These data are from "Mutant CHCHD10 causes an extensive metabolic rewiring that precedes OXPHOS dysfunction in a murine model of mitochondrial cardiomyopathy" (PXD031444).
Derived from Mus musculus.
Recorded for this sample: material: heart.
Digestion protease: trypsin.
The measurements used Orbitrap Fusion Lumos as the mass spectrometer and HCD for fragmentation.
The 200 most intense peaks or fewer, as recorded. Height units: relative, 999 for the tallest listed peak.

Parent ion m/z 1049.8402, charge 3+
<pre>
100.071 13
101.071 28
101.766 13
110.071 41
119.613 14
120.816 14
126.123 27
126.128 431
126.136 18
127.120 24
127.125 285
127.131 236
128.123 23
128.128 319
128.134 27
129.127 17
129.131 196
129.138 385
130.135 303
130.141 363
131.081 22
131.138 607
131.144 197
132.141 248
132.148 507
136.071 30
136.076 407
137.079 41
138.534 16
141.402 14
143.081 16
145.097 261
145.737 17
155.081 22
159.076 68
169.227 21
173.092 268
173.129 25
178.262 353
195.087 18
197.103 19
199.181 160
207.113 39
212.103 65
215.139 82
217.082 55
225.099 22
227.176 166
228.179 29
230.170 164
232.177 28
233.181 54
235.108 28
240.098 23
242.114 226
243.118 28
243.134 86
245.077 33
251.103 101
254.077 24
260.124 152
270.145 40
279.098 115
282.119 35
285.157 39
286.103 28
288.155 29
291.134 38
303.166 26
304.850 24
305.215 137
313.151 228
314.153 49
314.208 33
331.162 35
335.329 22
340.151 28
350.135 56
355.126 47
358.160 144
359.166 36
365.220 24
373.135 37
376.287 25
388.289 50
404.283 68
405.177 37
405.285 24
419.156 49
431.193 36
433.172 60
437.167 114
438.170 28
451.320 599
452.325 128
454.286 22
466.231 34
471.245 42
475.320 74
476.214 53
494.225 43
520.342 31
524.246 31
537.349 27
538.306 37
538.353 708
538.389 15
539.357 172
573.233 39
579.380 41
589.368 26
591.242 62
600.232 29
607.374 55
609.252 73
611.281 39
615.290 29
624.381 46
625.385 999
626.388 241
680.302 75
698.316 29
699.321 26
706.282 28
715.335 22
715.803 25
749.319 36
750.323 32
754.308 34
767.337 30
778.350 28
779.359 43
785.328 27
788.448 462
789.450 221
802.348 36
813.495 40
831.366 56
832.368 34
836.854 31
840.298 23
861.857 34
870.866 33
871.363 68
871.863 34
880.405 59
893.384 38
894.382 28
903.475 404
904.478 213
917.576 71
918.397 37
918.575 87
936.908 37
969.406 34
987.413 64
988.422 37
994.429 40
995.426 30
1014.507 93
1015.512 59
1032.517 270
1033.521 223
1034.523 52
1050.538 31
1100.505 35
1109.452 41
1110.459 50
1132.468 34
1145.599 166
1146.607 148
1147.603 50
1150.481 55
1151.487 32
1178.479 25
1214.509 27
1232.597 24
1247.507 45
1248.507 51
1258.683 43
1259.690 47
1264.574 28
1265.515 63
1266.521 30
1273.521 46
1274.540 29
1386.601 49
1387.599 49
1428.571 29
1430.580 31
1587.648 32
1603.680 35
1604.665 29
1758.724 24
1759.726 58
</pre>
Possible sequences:
#1 TASAYDYGYSHGLTDSSLLLEDYSSK(tmtpro) 99%
Formula: C133[13C]7H208N30[15N]2O50
Monoisotopic mass: 3146.4893 Da
Precursor mass error: +3.0 ppm
Share of listed intensity explained: 77%
Species: Mus musculus
Neutral mass: 3146.499 Da
Assignments:
- 110.071: immonium H
- 126.123: reporter
- 126.128: reporter
- 126.136: reporter
- 127.120: reporter
- 127.125: reporter
- 127.131: reporter
- 128.123: reporter
- 128.128: reporter
- 128.134: reporter
- 129.127: reporter
- 129.131: reporter
- 129.138: reporter
- 130.135: reporter
- 130.141: reporter
- 131.081: AS-CO internal
- 131.138: reporter
- 131.144: reporter
- 132.141: reporter
- 132.148: reporter
- 136.076: immonium Y
- 137.079: immonium Y isotope
- 145.097: a2
- 155.081: b2-H2O
- 159.076: AS internal
- 173.092: b2
- 195.087: HG internal
- 197.103: SH-CO internal
- 199.181: LL-CO internal
- 207.113: AY-CO internal
- 215.139: LT internal
- 217.082: TD internal
- 225.099: SH internal
- 227.176: LL internal
- 228.179: LL internal isotope
- 235.108: AY internal
- 242.114: b3-H2O
- 243.118: b3-H2O isotope
- 243.134: LE internal
- 245.077: ED internal
- 251.103: YS internal
- 260.124: b3
- 270.145: SSL-H2O internal
- 279.098: YD internal
- 282.119: SHG internal
- 288.155: SSL internal
- 303.166: a4
- 305.215: intact tag
- 313.151: b4-H2O
- 314.153: b4-H2O isotope
- 314.208: SLL internal
- 331.162: b4
- 340.151: LED-H2O internal
- 350.135: AYD internal
- 358.160: LED internal
- 359.166: LED internal isotope
- 437.167: SAYD internal
- 438.170: SAYD internal isotope
- 451.320: y1
- 452.325: y1 isotope
- 466.231: a5
- 471.245: LLED internal
- 476.214: b5-H2O
- 494.225: b5
- 520.342: y2-H2O
- 538.353: y2
- 539.357: y2 isotope
- 591.242: b6-H2O
- 607.374: y3-H2O
- 609.252: b6
- 625.385: y3
- 626.388: y3 isotope
- 754.308: b7-H2O
- 788.448: y4
- 789.450: y4 isotope
- 903.475: y5
- 904.478: y5 isotope
- 1014.507: y6-H2O
- 1015.512: y6-H2O isotope
- 1032.517: y6
- 1033.521: y6 isotope
- 1034.523: y6 2nd isotope
- 1145.599: y7
- 1146.607: y7 isotope
- 1147.603: y7 2nd isotope
- 1258.683: y8
- 1259.690: y8 isotope
- 1273.521: b12
- 1386.601: b13
- 1387.599: b13 isotope
- 1758.724: b17-H2O